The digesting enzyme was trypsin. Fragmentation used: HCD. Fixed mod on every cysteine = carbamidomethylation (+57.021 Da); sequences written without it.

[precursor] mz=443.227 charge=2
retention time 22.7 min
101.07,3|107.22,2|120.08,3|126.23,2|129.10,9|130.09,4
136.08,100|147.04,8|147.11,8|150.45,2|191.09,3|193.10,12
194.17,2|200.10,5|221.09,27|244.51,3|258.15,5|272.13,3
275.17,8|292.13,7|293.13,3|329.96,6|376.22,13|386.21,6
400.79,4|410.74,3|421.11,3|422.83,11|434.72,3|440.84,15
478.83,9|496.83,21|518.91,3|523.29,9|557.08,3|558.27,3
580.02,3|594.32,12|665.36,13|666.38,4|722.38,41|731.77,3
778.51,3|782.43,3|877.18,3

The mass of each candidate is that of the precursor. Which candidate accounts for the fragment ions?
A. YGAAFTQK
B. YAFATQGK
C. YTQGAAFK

The peptide is YGAAFTQK (A). Matches among the b and y ions: 9 for A, 2 for B and 2 for C.

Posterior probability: 0.99
Matched peaks: 101.07 (Q immonium) | 120.08 (F immonium) | 129.10 (y1-H2O) | 130.09 (y1-NH3) | 136.08 (Y immonium) | 147.11 (y1) | 193.10 (a2) | 200.10 (int GAA) | 221.09 (b2) | 258.15 (y2-NH3) | 275.17 (y2) | 292.13 (b3) | 376.22 (y3) | 523.29 (y4) | 594.32 (y5) | 665.36 (y6) | 722.38 (y7)